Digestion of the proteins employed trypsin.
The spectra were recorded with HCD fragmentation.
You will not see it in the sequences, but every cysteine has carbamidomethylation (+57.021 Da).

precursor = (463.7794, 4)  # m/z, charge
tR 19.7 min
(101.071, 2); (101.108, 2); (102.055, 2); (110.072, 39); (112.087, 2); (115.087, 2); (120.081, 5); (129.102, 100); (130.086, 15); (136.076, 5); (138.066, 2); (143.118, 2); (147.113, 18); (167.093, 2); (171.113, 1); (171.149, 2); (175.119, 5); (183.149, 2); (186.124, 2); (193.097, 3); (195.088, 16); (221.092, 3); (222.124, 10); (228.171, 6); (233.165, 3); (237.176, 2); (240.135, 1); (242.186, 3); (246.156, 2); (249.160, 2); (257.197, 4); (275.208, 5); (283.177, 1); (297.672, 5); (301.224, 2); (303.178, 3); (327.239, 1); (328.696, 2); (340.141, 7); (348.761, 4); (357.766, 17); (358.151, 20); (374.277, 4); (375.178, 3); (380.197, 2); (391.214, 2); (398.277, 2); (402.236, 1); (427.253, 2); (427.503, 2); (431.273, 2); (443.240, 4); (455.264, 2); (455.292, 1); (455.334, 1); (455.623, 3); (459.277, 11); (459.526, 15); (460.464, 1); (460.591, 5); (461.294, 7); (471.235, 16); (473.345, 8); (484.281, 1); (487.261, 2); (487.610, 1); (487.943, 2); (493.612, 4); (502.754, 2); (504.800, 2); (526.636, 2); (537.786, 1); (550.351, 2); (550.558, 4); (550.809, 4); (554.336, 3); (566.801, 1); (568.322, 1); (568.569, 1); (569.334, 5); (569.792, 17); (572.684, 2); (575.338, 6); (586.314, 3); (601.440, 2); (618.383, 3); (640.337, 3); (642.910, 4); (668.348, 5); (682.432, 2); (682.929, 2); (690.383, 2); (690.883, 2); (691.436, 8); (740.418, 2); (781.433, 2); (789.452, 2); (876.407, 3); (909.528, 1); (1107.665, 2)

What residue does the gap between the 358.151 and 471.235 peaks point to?
For a gap of 113.084, the match is leucine or isoleucine (L/I), with residue mass 113.084.

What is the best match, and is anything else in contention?
HGYIPGKNRDLKVVKK
ID confidence: 99%

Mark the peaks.
101.108 (K immonium), 110.072 (H immonium), 112.087 (R-NH3 immonium), 129.102 (y1-H2O), 130.086 (y1-NH3), 136.076 (Y immonium), 147.113 (y1), 167.093 (a2), 186.124 (internal GK), 193.097 (internal GY-CO), 195.088 (b2), 221.092 (internal GY), 228.171 (internal KV), 237.176 (y4^2), 242.186 (internal LK), 257.197 (y2-H2O), 275.208 (y2), 283.177 (internal PGK), 301.224 (y5^2), 327.239 (internal KVV), 340.141 (b3-H2O), 357.766 (y6^2), 358.151 (b3), 374.277 (y3), 380.197 (b10^3), 443.240 (a4), 455.334 (y4-H2O), 459.277 (parent-H2O^4), 459.526 (parent-NH3^4), 460.591 (b12^3), 461.294 (y12^3), 471.235 (b4), 473.345 (y4), 493.612 (b13^3), 526.636 (b14^3), 550.351 (y9^2), 569.334 (b15^3), 569.792 (b10^2), 601.440 (y5), 642.910 (y11^2), 668.348 (internal PGKNRD), 682.432 (y12-H2O^2), 682.929 (y12-NH3^2), 690.383 (b12^2), 690.883 (b12^2 iso1), 691.436 (y12^2), 789.452 (b14^2)

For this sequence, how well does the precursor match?
Against the calculated m/z of 463.7783, the error is +2.3 ppm.

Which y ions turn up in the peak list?
y1, y2, y3, y4, y5, y6, y9, y11 and y12.